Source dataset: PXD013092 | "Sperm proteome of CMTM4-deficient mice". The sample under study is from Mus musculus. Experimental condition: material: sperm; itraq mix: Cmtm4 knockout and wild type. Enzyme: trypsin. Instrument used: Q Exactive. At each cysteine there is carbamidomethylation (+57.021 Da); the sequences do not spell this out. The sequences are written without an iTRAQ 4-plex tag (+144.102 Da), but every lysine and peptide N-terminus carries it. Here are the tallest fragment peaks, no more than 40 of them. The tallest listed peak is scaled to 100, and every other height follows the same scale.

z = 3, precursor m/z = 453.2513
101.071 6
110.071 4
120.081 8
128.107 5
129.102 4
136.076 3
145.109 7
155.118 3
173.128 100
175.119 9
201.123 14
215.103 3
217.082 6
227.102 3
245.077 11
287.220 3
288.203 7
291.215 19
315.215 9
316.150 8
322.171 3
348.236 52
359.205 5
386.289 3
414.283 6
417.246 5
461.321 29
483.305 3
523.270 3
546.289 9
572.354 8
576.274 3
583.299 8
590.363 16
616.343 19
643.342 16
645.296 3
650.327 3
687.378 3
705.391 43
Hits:
* GLVSDVPEELR - 0.99
Modifications: only the fixed ones; Elemental formula: C56[13C]3H100N15[15N]O20; Mass error: -3.7 ppm; Cleavages seen: 8 of 10; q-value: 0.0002; Taxon: Mus musculus; Order not fixed by the main ion series: G1-L2, S4-D5
Peaks accounted for:
tag ion 145.11
y1 175.12
a2 287.22
y2 288.20
b2 315.22
y5++ 322.17
a3 386.29
b3 414.28
y3 417.25
b4-H2O 483.31
y4 546.29
b5 616.34
y5 643.34